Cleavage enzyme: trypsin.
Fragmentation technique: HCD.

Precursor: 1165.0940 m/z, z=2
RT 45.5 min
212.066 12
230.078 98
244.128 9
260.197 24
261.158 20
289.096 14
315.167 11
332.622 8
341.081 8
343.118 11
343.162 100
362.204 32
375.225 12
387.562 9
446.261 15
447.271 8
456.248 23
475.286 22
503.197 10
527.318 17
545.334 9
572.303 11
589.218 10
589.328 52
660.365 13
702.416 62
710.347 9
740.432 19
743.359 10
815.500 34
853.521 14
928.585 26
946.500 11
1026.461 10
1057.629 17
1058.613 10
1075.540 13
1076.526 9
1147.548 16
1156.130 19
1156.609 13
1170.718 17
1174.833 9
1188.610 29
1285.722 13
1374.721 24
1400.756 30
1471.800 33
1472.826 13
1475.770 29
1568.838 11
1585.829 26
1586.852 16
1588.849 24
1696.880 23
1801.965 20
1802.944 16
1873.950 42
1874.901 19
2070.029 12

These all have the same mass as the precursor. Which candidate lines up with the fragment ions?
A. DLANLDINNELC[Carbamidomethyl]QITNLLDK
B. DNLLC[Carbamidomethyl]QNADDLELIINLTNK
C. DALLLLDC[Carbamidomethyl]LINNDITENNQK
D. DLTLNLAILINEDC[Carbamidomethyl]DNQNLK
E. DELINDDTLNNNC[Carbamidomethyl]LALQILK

Select B (DNLLC[Carbamidomethyl]QNADDLELIINLTNK). Looking at matched b and y ions, we get 1 for A, 17 for B, 0 for C, 1 for D and 1 for E.

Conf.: 0.99
Fragment annotation:
261.158  y2
362.204  y3
475.286  y4
589.328  y5
702.416  y6
815.500  y7
928.585  y8
1057.629  y9
1170.718  y10
1285.722  y11
1400.756  y12
1471.800  y13
1585.829  y14
1873.950  y16
230.078  b2
343.162  b3
456.248  b4
244.128  y2-NH3
572.303  y5-NH3
1568.838  y14-NH3
1696.880  y15-NH3
212.066  b2-H2O
315.167  a3
289.096  internal C[Carbamidomethyl]Q
Further peaks fit a co-eluting peptide: KIEGVNVLTSVIESAQDVADLK, 2+, precursor 1164.64. Ions: y2 260.197, y3 375.225, y4 446.261, b5 527.318, y5 545.334, b7 740.432, b8 853.521, y11 1188.610, y13 1374.721, y14 1475.770, y15 1588.849, y17 1801.965